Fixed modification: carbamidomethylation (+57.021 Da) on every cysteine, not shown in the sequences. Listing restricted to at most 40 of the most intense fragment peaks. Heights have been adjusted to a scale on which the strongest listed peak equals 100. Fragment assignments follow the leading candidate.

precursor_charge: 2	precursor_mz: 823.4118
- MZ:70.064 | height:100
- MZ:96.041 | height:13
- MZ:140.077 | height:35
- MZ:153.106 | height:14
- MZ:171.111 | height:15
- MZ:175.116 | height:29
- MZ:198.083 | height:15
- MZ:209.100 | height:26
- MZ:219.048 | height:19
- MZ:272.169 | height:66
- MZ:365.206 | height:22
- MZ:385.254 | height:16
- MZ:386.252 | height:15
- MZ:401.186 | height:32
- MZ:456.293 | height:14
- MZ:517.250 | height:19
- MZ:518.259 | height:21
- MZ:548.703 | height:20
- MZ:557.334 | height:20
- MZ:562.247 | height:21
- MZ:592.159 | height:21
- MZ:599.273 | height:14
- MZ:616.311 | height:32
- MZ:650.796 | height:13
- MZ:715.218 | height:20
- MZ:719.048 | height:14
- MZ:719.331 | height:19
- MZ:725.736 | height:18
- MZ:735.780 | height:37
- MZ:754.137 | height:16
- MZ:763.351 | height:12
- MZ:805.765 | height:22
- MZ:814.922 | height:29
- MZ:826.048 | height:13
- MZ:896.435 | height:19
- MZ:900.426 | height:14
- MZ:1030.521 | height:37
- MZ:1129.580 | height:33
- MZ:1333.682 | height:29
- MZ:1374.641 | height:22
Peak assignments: 175.116 (y1), 272.169 (y2), 385.254 (y3), 456.293 (y4), 557.334 (y5), 1030.521 (y9), 1129.580 (y10), 1333.682 (y12), 517.250 (b5), 616.311 (b6), 1374.641 (b13), 599.273 (b6-NH3), 171.111 (a2), 70.064 (imm. P)
Rank 1: PTNGFVEESQTAIPR (99%)
Formula: C71H112N20O25 | Theoretical neutral mass: 1644.8107 Da | Precursor mass error: -1.0 ppm | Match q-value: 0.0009 | Specificity: one end was not made by the enzyme | Residues whose order the peaks leave open: P1-N3, G4-F5, E7-Q10

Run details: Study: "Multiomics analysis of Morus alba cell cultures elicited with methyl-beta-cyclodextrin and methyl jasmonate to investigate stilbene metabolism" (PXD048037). Organism(s): Morus alba. Recorded for this sample: material: suspension culture cells; extract: total protein, phenol extraction, tryptic digest. For digestion, trypsin was used. The peptide ions were fragmented by CID; the mass spectrometer was 6550 iFunnel Q-TOF LC/MS.